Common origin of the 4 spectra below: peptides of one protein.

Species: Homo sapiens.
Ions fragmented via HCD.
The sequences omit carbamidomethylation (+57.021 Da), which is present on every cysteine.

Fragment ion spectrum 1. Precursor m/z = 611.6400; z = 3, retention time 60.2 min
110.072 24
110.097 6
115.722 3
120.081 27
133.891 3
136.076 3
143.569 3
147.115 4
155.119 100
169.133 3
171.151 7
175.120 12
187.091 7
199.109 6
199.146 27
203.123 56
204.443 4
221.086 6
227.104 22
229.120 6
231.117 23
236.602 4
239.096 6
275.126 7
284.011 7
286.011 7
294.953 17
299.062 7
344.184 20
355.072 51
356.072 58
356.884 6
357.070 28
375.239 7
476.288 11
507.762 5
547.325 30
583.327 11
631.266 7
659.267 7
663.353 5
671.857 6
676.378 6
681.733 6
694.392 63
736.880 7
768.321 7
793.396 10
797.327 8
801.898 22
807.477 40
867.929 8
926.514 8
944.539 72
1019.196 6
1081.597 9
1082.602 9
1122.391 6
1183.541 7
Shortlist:
- VMMENFHHIFATLSR: 99%
Matched peaks: [(944.54, "y8+"), (694.39, "y6+"), (203.12, "a2+"), (807.48, "y7+"), (547.33, "y5+"), (120.08, "imm F"), (110.07, "imm H"), (231.12, "b2+"), (801.90, "y13++"), (175.12, "y1+"), (476.29, "y4+"), (793.40, "y13-NH3++"), (1082.60, "y9+ isotope"), (1081.60, "y9+"), (926.51, "y8-H2O+"), (375.24, "y3+"), (275.13, "internal-HH"), (671.86, "y11++"), (676.38, "y6-H2O+"), (663.35, "y11-NH3++")]

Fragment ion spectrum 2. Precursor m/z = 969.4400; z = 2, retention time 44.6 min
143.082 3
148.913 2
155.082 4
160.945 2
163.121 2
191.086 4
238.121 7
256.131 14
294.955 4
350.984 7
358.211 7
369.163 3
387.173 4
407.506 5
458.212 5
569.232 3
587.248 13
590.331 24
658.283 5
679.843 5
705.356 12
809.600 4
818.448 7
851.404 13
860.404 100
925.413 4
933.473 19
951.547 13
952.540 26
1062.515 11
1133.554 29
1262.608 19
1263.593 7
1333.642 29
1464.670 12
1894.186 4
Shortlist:
- SMPGTMAEAEDLDGGTLSR: 99%
Matched peaks: [(860.40, "y17++"), (1133.55, "y11+"), (1333.64, "y13+"), (590.33, "y6+"), (1262.61, "y12+"), (933.47, "y9+"), (256.13, "internal-PGT"), (587.25, "b6-H2O+"), (851.40, "y17-H2O++"), (705.36, "y7+"), (1464.67, "y14+"), (1062.52, "y10+"), (358.21, "y3-NH3+"), (238.12, "internal-PGT-H2O"), (818.45, "y8+"), (458.21, "internal-PGTMA"), (658.28, "b7-H2O+"), (155.08, "internal-PG"), (387.17, "internal-MPGT"), (191.09, "a2+")]

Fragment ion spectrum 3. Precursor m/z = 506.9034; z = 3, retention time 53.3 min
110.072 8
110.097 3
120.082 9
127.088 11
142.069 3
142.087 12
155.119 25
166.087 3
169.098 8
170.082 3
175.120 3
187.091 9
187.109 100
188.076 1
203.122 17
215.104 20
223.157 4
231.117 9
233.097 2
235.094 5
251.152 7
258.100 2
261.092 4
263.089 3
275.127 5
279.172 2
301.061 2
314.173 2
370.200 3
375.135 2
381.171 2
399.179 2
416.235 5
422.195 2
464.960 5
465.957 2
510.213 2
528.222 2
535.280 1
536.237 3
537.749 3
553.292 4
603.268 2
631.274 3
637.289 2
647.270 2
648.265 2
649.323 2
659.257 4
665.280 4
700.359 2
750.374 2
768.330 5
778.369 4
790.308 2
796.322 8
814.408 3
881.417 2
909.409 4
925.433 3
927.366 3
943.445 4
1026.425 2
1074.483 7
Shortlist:
- DVVMMENFHHIF: 99%
Matched peaks: [(187.11, "a2+"), (215.10, "b2+"), (203.12, "internal-VM-CO"), (120.08, "imm F"), (231.12, "internal-VM"), (110.07, "imm H"), (251.15, "internal-HI"), (1074.48, "y8+"), (275.13, "internal-HH"), (416.24, "y3+"), (235.09, "internal-MM-CO"), (261.09, "internal-ME"), (553.29, "y4+"), (223.16, "internal-HI-CO"), (943.45, "y7+"), (925.43, "y7-H2O+"), (536.24, "internal-NFHH"), (814.41, "y6+"), (537.75, "y8++"), (263.09, "internal-MM"), (166.09, "y1+"), (279.17, "y2+"), (233.10, "internal-ME-CO"), (422.20, "internal-FHH"), (399.18, "internal-NFH"), (375.14, "internal-MEN"), (314.17, "b3+"), (603.27, "y9++"), (528.22, "internal-ENFH"), (700.36, "y5+"), (535.28, "y4-H2O+")]

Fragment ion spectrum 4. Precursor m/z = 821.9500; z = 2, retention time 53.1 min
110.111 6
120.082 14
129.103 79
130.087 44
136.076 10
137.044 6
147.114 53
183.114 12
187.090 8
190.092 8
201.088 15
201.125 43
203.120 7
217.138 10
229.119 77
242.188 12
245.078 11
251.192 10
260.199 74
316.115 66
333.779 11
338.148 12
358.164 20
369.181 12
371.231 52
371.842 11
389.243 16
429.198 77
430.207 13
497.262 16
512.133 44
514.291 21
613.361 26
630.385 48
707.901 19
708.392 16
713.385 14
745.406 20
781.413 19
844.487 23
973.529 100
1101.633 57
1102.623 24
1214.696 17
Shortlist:
- LDEALKEVDQIELK: 99%
Matched peaks: [(973.53, "y8+"), (129.10, "y1-H2O+"), (229.12, "b2+"), (429.20, "b4+"), (260.20, "y2+"), (316.12, "internal-DEA"), (1101.63, "y9+"), (147.11, "y1+"), (371.23, "y3-H2O+"), (630.39, "y5+"), (130.09, "y1-NH3+"), (201.13, "a2+"), (613.36, "y5-NH3+"), (844.49, "y7+"), (358.16, "b3+"), (745.41, "y6+"), (707.90, "y12++"), (781.41, "b7-H2O+"), (1214.70, "y10+"), (389.24, "y3+"), (201.09, "internal-EA"), (242.19, "y2-H2O+"), (245.08, "internal-DE")]

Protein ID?
Exocyst complex component 1 (EXOC1, Q9NV70).

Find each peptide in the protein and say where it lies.
LDEALKEVDQIELK (221-234), SMPGTMAEAEDLDGGTLSR (544-562), DVVMMENFHHIF (726-737), VMMENFHHIFATLSR (728-742).

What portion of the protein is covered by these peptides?
Covered residues: 50/894 (6%).